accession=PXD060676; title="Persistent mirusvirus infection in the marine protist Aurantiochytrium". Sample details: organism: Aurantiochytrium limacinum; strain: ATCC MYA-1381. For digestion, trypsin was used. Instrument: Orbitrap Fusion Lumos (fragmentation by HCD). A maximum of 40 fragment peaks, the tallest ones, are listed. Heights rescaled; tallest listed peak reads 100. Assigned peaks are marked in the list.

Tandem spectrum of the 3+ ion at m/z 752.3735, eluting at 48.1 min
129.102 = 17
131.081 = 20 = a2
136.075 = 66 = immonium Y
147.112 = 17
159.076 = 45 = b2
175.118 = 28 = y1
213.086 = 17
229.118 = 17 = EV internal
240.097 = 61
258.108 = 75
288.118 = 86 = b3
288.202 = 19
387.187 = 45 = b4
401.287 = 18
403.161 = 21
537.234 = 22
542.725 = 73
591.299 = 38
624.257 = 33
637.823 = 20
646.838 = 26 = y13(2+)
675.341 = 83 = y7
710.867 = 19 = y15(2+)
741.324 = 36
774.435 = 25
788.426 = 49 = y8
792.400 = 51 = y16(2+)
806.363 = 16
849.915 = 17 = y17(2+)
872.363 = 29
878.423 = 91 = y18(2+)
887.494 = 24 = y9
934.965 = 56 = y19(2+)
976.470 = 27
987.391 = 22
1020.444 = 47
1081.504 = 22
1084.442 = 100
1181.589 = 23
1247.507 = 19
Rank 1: SAEVIGDYGAGPNHVLPTSGSAR, probability 0.99
Error: +0.4 ppm; Share of listed intensity explained: 48%; Cleavages seen: 12 of 22; Order taken from the database: S1-A2, G9-A10, G11-H14, P17-A22